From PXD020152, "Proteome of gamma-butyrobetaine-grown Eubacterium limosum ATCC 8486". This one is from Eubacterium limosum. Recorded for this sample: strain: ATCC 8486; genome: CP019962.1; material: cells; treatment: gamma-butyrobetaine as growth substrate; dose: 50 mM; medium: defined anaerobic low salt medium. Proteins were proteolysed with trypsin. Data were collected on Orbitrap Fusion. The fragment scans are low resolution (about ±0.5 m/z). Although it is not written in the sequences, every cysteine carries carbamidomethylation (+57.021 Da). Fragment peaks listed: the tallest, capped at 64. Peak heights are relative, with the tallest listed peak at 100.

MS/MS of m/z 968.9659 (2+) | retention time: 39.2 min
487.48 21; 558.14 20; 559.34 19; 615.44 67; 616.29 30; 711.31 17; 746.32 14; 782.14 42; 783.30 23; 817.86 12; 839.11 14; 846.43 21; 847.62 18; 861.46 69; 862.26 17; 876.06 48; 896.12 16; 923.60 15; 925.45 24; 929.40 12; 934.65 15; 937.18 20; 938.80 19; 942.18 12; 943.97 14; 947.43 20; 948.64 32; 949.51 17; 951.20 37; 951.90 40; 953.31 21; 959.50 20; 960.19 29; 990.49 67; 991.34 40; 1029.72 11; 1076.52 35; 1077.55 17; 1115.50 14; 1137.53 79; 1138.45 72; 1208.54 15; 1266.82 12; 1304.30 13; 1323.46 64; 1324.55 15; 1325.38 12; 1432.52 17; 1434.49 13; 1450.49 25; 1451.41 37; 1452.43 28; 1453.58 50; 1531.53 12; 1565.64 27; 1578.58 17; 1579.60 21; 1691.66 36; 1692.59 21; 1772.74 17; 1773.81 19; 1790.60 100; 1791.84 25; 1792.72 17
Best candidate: EIELEDAFEN[Deamidated]MGAQLVK
Certainty: confident
Backbone bonds with an ion: 13 of 16; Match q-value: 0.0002; Neutral mass: 1935.917 Da; Order not fixed by the main ion series: E1-E3, L4-E5
What each peak is: b16+ 1790.60 | y10+ 1137.53 | y10+ isotope 1138.45 | y8+ 861.46 | y6+ 615.44 | y9+ 990.49 | y12+ 1323.46 | b7-H2O+ 782.14 | y9+ isotope 991.34 | b15+ 1691.66 | b9+ 1076.52 | y6+ isotope 616.29 | prec-H2O++ 960.19 | y14+ 1565.64 | b13+ 1450.49 | b7-H2O+ isotope 783.30 | y4+ 487.48 | b14+ isotope 1579.60 | b15+ isotope 1692.59 | y5+ 558.14 | b8+ 947.43 | b16-H2O+ isotope 1773.81 | b14+ 1578.58 | b9+ isotope 1077.55 | b16-H2O+ 1772.74 | b13-H2O+ 1432.52 | b6-H2O+ 711.31 | y12+ isotope 1324.55 | y11+ 1208.54 | y7+ 746.32 | y13-H2O+ 1434.49 | b8-H2O+ 929.40